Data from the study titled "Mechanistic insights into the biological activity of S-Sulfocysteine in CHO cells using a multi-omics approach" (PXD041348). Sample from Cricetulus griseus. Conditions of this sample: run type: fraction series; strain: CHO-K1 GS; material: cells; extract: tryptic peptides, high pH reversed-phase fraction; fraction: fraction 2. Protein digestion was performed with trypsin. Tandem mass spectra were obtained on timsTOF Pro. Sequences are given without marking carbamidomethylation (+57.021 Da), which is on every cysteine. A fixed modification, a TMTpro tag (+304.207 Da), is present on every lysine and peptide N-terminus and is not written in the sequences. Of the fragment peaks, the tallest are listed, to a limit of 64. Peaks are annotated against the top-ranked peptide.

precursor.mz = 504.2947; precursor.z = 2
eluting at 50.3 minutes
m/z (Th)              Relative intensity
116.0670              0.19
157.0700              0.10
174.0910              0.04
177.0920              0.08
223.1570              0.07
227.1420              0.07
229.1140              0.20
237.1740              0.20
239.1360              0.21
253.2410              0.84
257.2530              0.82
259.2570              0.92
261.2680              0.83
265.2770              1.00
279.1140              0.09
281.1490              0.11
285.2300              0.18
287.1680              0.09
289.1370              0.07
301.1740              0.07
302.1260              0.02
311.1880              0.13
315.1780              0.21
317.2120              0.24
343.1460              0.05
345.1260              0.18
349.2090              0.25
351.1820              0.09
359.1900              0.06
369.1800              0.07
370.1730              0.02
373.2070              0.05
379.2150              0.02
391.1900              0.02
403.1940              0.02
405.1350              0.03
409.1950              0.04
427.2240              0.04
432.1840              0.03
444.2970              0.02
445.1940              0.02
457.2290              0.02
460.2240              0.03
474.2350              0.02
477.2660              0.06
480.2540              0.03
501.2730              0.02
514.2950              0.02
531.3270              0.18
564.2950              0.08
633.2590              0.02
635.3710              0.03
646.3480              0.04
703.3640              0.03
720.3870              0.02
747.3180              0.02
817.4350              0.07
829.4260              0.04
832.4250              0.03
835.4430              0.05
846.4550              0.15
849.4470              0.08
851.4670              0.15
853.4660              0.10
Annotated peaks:
* 444.2970 = y4
* 477.2660 = b2
* 514.2950 = y5-NH3
* 531.3270 = y5
* 564.2950 = b3
* 646.3480 = y6
* 720.3870 = b5
Proposed peptides:
1. GDSVGLR, probability 0.90
Elemental formula: C36[13C]7H75N11[15N]2O14 | Precursor error: +1.6 ppm | Neutral mass: 1006.575 Da | Residues whose order the peaks leave open: V4-G5, L6-R7